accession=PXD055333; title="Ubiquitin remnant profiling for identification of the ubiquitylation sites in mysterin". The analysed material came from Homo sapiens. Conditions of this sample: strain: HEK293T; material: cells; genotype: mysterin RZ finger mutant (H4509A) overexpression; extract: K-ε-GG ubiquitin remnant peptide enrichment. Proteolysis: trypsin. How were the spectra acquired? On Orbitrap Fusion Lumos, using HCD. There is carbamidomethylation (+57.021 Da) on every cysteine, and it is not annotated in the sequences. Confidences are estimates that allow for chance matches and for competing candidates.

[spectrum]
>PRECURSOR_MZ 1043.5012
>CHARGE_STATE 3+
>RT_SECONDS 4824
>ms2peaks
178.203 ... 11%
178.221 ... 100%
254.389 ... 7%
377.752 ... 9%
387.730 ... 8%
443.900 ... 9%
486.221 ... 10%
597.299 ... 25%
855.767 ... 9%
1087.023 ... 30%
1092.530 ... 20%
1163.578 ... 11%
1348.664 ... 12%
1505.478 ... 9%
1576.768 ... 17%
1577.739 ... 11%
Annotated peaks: {"int. ELNE": 486.22, "int. PEK(+114.04)Q": 597.30, "y_21²⁺": 1087.02, "y_12": 1092.53, "y_13": 1163.58, "y_15": 1348.66, "y_17": 1576.77}
Best match: EVELNELEPEK(+114.04)QPMNAASGAAMSLAGAEK
ID confidence: 0.60
Alternative assignments: none
Measured neutral mass: 3127.482 Da